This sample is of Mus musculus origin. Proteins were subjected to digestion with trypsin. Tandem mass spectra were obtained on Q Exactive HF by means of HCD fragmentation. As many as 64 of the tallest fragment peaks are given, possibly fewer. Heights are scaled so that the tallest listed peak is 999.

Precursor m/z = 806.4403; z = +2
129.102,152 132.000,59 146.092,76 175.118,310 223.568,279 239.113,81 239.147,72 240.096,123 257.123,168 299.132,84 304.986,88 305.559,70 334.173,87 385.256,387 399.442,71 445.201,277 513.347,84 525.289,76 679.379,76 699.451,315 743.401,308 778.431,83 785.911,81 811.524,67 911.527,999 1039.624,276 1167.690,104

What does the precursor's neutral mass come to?
1610.866 Da, from (m/z − 1.00728) × 2.

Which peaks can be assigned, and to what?
175.12 (y(1) +R); 385.26 (y(3) +PL); 513.35 (y(4) +K); 699.45 (y(6) +SV); 911.53 (y(8) +PD); 1039.62 (y(9) +K); 1167.69 (y(10) +Q); 445.20 (b(4)); 299.13 (b(3)-H2O); 257.12 (internal QQ)

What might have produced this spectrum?
STQQQKPDSVKPLR, 99%

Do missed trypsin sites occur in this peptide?
None.

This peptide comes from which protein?
Proliferation marker protein Ki-67 (Mki67, E9PVX6), residues 2886 to 2899.